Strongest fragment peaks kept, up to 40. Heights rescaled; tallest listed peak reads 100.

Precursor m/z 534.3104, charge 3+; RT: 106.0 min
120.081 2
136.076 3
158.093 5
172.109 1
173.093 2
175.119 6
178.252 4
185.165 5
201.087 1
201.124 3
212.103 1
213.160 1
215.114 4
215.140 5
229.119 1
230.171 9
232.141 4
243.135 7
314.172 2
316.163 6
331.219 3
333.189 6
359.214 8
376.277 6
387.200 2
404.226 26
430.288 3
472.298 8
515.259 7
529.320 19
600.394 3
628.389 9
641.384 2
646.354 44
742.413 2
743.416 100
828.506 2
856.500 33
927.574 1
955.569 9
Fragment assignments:
b5 743.416
y6 646.354
b6 856.500
y4 404.226
b3 529.320
b4 628.389
b7 955.569
cleaved tag 230.171
b1 359.214
b2 472.298
IE internal 243.135
y5-H2O 515.259
y1 175.119
y3 333.189
y3-NH3 316.163
y1-NH3 158.093
IE-CO internal 215.140
LV-CO internal 185.165
y2-NH3 215.114
y2 232.141
a4 600.394
a1 331.219
DL-CO internal 201.124
a6 828.506
y4-NH3 387.200
AT internal 173.093
IEA internal 314.172
EA internal 201.087
LV internal 213.160
DL internal 229.119
a7 927.574
Matches: {"[TMT6plex]-ELGVDLVIEATGR": "very high, 99%"}
Elemental formula: C67[13C]4H122N17[15N]O23
Error: +3.7 ppm
Intensity explained: 93%
Protein: Glyceraldehyde-3-phosphate dehydrogenase (Dhaf_2756, B8FWG9)
Location: 88-100
Protein's organism: Desulfitobacterium hafniense
Neutral mass: 1599.909 Da

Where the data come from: Derived from Desulfitobacterium hafniense DCB-2. Conditions of this sample: strain: DCB-2; material: cells; extract: OFF-Gel peptide fraction; fraction: 01. The digesting enzyme was trypsin. Measured on Orbitrap Fusion Lumos (HCD).